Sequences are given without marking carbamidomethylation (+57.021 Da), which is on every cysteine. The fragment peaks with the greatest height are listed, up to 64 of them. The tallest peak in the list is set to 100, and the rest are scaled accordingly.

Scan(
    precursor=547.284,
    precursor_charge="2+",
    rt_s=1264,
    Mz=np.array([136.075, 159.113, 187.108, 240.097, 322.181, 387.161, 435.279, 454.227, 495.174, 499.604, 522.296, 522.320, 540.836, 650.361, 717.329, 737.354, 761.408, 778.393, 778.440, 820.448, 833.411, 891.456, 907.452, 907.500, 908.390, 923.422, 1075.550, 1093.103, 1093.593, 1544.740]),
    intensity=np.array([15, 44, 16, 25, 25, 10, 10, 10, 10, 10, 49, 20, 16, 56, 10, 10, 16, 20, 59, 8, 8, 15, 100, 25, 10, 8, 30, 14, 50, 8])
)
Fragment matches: 322.181 is y2 +FR, 435.279 is y3 +L, 522.296 is y4 +S, 650.361 is y5 +Q, 778.440 is y6 +Q, 907.452 is y7 +E, 454.227 is y7++, 187.108 is b2 +SV, 761.408 is y6-NH3, 159.113 is a2
First choice: SVEQQSLFR, probability 0.99
Chemical formula: C47H76N14O16; Calculated mass: 1092.5564 Da; Intensity explained: 55%; Order not fixed by the main ion series: S1-V2, F8-R9

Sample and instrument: Organism(s): Opisthorchis viverrini. The study characterises the proteome of purified 120k extracellular vesicles secreted by adult Opisthorchis viverrini liver flukes. The vesicles were split by sequential extraction into surface peptides released by trypsin shaving, intravesicular cargo proteins and membrane proteins. Cargo and membrane proteins were each run on a gel and cut into five slices. Sample conditions: material: 120k extracellular vesicles from adult worm excretory/secretory products; medium: RPMI 1640 with 1% glucose; extract: intravesicular cargo proteins (sonication release); fraction: gel slice 3. The peptides result from digestion with trypsin. Source instrument: TripleTOF 6600.